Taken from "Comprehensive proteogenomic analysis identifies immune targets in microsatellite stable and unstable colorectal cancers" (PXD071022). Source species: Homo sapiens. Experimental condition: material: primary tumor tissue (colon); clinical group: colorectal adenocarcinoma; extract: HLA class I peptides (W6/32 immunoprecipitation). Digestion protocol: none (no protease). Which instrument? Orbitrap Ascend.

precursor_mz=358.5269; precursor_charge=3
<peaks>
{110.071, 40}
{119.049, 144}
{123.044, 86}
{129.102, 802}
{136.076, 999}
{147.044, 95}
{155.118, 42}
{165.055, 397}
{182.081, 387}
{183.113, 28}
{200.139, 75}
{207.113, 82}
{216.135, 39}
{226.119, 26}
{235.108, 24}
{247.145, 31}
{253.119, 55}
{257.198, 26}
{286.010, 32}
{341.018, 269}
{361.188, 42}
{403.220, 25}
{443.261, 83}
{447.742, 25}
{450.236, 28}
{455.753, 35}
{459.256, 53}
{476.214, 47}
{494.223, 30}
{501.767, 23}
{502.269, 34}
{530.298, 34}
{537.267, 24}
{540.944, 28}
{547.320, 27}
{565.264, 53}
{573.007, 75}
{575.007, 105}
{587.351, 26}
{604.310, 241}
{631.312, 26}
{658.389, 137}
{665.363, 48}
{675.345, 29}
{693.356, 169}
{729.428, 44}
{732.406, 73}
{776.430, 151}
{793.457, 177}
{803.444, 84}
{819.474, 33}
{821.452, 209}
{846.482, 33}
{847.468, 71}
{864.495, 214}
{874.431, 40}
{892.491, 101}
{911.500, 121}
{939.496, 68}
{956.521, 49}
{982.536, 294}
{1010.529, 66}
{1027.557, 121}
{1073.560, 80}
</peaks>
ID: AKKDSKYAY
Certainty: 99%
PTMs: none | Molecular formula: C49H76N12O15 | Monoisotopic mass: 1072.5553 Da | Cleavages seen: 7 of 8 | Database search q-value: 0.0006 | Organism: Homo sapiens | Observed mass: 1072.559 Da
Interpreted peaks:
136.076 Y immonium
182.081 y1
183.113 b2-NH3
200.139 b2
235.108 y2-H2O
253.119 y2
443.261 b4
450.236 internal SKYA
459.256 internal KKDS
494.223 internal DSKY
501.767 y8²⁺
530.298 b5
631.312 y5
658.389 b6
793.457 a7
803.444 b7-H2O
821.452 b7
864.495 a8
874.431 y7
892.491 b8
1073.560 p